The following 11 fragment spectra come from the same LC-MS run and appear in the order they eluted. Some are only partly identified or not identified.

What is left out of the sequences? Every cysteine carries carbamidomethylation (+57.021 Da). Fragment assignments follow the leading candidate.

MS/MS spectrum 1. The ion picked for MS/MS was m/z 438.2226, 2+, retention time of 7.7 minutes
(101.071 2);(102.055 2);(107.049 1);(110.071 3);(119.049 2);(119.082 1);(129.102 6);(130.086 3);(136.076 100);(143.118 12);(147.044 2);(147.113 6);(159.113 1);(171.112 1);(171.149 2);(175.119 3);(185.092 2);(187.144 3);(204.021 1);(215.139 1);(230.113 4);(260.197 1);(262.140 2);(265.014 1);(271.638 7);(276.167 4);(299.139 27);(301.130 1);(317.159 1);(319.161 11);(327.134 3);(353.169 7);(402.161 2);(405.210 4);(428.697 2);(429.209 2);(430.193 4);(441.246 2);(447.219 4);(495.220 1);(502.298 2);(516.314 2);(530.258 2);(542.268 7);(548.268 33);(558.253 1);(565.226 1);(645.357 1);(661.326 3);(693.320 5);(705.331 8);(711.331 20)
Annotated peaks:
175.12	y1
276.17	y2
405.21	y3
542.27	y4
271.64	y4^2+
705.33	y5
353.17	y5^2+
171.11	b2
143.12	a2
301.13	int. YH
102.06	immonium E
110.07	immonium H
136.08	immonium Y
Proposed sequence: GIYHETR [fair, 75%]

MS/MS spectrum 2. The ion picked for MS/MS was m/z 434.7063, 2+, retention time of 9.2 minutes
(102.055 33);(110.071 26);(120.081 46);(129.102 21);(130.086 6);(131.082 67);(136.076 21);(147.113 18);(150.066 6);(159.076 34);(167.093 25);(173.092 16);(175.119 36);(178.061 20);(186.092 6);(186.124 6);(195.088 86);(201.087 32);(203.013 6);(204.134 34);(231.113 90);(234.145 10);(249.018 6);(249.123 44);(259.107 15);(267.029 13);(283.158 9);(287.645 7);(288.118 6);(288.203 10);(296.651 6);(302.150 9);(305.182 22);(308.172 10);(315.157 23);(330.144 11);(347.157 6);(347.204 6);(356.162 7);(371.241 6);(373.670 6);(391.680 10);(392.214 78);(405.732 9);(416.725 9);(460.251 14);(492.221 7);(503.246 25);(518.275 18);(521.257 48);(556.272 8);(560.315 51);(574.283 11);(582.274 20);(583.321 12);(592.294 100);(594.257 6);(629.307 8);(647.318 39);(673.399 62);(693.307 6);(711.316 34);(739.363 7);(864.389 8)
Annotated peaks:
147.11	y1
204.13	y2
305.18	y3
392.21	y4
521.26	y5
592.29	y6
296.65	y6^2+
739.36	y7
129.10	y1-H2O
130.09	y1-NH3
186.12	y2-H2O
503.25	y5-H2O
574.28	y6-H2O
287.65	y6-H2O^2+
259.11	b2-H2O
330.14	b3-H2O
102.06	a1
249.12	a2
288.12	int. AES
120.08	immonium F
Proposed sequence: EFAESTGK [firm, 99%]
Mods: none
Calculated mass: 867.3974 Da
Order not shown by the fragments: none

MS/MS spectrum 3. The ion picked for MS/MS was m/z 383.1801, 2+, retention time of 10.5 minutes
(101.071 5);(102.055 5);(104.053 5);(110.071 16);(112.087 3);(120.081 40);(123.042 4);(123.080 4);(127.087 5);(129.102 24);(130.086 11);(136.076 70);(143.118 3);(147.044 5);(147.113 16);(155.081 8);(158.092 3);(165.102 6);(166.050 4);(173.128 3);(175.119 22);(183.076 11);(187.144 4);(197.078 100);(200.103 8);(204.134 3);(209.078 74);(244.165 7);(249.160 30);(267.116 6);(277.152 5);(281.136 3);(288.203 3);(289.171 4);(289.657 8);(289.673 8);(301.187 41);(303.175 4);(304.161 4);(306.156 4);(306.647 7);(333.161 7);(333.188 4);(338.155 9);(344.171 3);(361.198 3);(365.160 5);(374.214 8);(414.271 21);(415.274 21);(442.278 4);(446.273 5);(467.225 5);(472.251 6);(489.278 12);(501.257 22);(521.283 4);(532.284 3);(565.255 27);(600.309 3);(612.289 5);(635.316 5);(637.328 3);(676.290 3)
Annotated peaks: no ion series assigned
Proposed sequence: no peptide assigned

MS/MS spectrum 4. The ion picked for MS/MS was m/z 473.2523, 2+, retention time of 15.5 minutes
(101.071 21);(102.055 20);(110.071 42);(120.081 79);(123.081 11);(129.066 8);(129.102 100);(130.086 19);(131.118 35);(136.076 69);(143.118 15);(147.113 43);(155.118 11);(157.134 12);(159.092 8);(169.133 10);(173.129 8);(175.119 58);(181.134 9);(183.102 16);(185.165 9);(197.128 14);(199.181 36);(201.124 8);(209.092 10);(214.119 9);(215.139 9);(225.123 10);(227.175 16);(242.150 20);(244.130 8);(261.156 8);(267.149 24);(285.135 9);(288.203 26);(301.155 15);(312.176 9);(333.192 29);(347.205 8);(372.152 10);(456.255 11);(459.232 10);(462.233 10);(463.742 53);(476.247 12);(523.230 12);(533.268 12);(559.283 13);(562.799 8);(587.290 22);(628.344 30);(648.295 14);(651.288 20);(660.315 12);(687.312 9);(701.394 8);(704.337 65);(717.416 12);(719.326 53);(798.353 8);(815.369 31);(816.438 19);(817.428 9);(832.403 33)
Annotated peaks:
175.12	y1
347.21	y3
462.23	y4
533.27	y5
648.30	y6
719.33	y7
227.18	b2
199.18	a2
Proposed sequence: ILADADTAR [firm, 98%]
Mods: none
Calculated mass: 944.4927 Da
Order not shown by the fragments: T7-A8

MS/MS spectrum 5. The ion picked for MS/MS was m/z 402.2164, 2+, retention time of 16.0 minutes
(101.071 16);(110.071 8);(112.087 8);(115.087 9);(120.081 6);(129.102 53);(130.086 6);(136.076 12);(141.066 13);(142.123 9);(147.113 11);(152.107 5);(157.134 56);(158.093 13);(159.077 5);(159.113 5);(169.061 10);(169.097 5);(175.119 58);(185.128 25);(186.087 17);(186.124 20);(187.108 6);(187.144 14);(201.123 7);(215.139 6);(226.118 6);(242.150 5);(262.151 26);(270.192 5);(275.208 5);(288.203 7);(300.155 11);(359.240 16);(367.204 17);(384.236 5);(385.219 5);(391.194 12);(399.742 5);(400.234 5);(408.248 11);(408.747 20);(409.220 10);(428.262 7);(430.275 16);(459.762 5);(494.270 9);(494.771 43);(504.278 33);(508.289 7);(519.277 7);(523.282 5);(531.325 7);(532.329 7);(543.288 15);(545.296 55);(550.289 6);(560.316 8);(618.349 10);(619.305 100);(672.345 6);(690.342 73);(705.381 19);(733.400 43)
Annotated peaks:
175.12	y1
262.15	y2
391.19	y3
504.28	y4
619.31	y5
690.34	y6
185.13	b2
300.16	b3
158.09	y1-NH3
157.13	a2
112.09	immonium R-NH3
Proposed sequence: LADLESR [good, 90%]
Mods: none
Calculated mass: 802.4185 Da
Order not shown by the fragments: none
Looks chimeric with: RLTGDQTAALR (3+, m/z 401.23): b2 270.19, y2 288.20, y3 359.24, b4 428.26, y4 430.28, y5 531.33, b5 543.29

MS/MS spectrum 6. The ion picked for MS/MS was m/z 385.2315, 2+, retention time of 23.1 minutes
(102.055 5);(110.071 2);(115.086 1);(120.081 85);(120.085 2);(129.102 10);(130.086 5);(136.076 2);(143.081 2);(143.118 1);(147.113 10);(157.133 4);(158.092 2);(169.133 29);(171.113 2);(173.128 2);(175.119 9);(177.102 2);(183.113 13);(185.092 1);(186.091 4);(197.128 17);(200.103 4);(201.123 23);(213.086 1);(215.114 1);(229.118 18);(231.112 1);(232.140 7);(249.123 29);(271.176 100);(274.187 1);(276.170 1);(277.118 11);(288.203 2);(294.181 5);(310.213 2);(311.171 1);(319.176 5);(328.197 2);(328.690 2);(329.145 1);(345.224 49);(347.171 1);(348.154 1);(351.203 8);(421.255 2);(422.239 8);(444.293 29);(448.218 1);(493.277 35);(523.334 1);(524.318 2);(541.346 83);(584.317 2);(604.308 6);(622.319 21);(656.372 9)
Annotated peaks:
175.12	y1
232.14	y2
345.22	y3
444.29	y4
541.35	y5
271.18	y5^2+
656.37	y6
328.69	y6^2+
229.12	b2
158.09	y1-NH3
215.11	y2-NH3
328.20	y3-NH3
524.32	y5-NH3
201.12	a2
143.12	int. IG-CO
169.13	int. PV-CO
171.11	int. IG
185.09	int. DP-CO
197.13	int. PV
213.09	int. DP
310.21	int. PVI
Proposed sequence: LDPVIGR [good, 95%]
Mods: none
Calculated mass: 768.4494 Da
Order not shown by the fragments: none

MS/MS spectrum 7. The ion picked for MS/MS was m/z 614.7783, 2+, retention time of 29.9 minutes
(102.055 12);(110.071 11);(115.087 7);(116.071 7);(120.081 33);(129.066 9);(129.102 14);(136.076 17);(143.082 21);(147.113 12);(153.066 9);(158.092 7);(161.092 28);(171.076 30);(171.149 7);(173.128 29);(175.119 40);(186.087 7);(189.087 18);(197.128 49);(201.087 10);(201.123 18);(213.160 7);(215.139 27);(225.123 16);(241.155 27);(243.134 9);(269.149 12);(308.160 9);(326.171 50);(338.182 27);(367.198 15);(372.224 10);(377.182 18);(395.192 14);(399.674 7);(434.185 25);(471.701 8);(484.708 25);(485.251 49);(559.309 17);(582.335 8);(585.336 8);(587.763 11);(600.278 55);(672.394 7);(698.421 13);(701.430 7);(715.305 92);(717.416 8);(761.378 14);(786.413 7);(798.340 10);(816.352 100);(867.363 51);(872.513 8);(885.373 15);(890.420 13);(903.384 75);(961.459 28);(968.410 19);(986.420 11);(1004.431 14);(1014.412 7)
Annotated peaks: no ion series assigned
Proposed sequence: no reliable match

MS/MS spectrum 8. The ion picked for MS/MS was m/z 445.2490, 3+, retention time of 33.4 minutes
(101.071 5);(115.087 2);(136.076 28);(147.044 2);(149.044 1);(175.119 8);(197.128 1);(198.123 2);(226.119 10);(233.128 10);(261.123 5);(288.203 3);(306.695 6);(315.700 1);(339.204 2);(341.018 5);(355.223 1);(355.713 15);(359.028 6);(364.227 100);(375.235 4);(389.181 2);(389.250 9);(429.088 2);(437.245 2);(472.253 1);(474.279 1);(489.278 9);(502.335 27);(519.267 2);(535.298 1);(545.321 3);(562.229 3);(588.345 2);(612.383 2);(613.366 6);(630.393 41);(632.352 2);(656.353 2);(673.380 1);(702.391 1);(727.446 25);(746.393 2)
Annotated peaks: no ion series assigned
Proposed sequence: no peptide assigned
A peptide near this m/z would explain some peaks: YPQLTIR (2+, m/z 445.76): y1 175.12, b2 261.12, y2 288.20, b3 389.18, y3 389.25, y4 502.34, y5 630.39, y6 727.45

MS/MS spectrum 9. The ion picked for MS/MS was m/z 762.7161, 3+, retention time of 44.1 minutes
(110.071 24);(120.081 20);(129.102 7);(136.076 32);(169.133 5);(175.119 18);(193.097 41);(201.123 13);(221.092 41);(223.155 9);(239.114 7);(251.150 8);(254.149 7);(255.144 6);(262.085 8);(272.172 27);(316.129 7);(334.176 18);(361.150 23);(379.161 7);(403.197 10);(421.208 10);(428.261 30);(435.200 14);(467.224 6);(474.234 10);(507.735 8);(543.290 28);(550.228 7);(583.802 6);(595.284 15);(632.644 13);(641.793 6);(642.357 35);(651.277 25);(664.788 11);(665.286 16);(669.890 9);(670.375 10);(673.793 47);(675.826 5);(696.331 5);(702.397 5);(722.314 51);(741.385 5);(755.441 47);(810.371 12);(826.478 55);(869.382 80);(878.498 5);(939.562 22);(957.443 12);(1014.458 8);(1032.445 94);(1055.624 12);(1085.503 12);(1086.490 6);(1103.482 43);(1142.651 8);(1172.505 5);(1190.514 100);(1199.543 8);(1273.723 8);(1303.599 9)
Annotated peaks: no ion series assigned
Proposed sequence: none found
A peptide near this m/z would explain some peaks: GYISAYFATDMER (2+, m/z 762.34): y1 175.12, b2 221.09, b3 334.18, b4 421.21, y3 435.20, y4 550.23, y5 651.28, y6 722.31, y7 869.38, y8 1032.45, y9 1103.48, y10 1190.51, y11 1303.60

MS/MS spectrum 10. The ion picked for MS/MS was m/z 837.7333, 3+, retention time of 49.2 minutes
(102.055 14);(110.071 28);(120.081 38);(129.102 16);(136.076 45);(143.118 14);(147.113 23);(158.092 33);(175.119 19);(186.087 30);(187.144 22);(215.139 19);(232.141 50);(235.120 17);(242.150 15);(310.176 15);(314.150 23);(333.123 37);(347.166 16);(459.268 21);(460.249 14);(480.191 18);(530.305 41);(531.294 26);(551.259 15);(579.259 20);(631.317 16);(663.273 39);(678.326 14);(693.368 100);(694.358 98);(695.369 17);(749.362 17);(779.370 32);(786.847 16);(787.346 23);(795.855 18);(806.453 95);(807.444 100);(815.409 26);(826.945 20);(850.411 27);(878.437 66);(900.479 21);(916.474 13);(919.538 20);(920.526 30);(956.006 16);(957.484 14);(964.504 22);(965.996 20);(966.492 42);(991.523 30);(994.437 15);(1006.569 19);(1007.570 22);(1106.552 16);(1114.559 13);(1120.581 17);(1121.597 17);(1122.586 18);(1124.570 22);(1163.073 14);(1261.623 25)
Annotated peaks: no ion series assigned
Proposed sequence: unassigned

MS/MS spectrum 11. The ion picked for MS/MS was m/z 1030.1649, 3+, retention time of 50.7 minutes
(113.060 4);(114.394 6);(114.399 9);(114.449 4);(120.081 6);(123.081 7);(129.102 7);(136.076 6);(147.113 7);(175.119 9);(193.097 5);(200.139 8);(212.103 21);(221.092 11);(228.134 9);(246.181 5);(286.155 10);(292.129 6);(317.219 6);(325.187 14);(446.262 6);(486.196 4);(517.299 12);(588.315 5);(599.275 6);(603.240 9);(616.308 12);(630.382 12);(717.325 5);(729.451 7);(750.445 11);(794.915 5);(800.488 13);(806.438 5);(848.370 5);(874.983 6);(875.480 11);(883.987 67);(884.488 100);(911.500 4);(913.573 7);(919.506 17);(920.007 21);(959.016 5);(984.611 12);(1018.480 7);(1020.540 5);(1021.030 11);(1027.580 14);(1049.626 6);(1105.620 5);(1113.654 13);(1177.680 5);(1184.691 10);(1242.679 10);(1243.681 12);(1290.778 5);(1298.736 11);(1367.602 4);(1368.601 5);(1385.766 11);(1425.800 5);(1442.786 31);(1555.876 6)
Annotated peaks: no ion series assigned
Proposed sequence: unknown

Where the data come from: Cleavage enzyme: trypsin. Spectra from Orbitrap Exploris 480, fragmentation method HCD.